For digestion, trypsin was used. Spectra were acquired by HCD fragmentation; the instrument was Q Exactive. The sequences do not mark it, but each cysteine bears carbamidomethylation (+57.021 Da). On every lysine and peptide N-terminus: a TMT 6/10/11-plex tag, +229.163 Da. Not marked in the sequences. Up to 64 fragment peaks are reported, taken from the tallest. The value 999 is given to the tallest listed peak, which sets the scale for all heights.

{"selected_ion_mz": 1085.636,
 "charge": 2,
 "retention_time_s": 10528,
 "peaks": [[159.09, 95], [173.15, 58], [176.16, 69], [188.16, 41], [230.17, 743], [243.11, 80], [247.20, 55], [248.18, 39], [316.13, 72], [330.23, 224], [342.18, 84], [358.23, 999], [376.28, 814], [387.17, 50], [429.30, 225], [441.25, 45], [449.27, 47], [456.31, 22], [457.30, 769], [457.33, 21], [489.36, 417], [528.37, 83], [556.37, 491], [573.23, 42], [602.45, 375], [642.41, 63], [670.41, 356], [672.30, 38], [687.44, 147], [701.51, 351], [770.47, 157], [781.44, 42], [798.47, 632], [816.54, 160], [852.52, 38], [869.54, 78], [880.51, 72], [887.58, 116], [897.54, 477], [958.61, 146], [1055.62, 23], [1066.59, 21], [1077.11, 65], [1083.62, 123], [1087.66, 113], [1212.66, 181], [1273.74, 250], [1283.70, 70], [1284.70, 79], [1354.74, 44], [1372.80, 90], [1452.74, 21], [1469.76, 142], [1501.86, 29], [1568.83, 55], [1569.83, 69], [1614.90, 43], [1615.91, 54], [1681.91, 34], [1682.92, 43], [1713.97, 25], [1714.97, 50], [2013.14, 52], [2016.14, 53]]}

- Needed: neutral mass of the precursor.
  2169.257 Da, obtained as 2 × (m/z − 1.00728).

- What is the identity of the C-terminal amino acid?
  K, that is, lysine.

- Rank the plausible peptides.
  QVVNQVWEAADVLIK
Estimated confidence: 0.99

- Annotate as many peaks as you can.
  - 376.28: y(1)+
- 489.36: y(2)+
- 602.45: y(3)+
- 701.51: y(4)+
- 816.54: y(5)+
- 887.58: y(6)+
- 958.61: y(7)+
- 1087.66: y(8)+
- 1273.74: y(9)+
- 1372.80: y(10)+
- 1614.90: y(12)+
- 1713.97: y(13)+
- 358.23: b(1)+
- 457.30: b(2)+
- 556.37: b(3)+
- 670.41: b(4)+
- 798.47: b(5)+
- 897.54: b(6)+
- 1083.62: b(7)+
- 1212.66: b(8)+
- 1283.70: b(9)+
- 1354.74: b(10)+
- 1469.76: b(11)+
- 1568.83: b(12)+
- 1681.91: b(13)+
- 781.44: b(5)-NH3+
- 880.51: b(6)-NH3+
- 1066.59: b(7)-NH3+
- 1452.74: b(11)-NH3+
- 330.23: a(1)+
- 429.30: a(2)+
- 528.37: a(3)+
- 642.41: a(4)+
- 770.47: a(5)+
- 869.54: a(6)+
- 1055.62: a(7)+
- 1077.11: p-NH3++
- 243.11: int. NQ
- 316.13: int. WE
- 342.18: int. VNQ
- 387.17: int. WEA
- 441.25: int. VVNQ
- 159.09: immonium W
- 230.17: intact tag
- 1284.70: b(9)+ isotope
- 1569.83: b(12)+ isotope
- 1615.91: y(12)+ isotope
- 1682.92: b(13)+ isotope
- 1714.97: y(13)+ isotope

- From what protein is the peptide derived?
  E3 ubiquitin-protein ligase HUWE1 (HUWE1, Q7Z6Z7), residues 1483 to 1497.

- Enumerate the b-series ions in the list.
  b1, b2, b3, b4, b5, b6, b7, b8, b9, b10, b11, b12 and b13.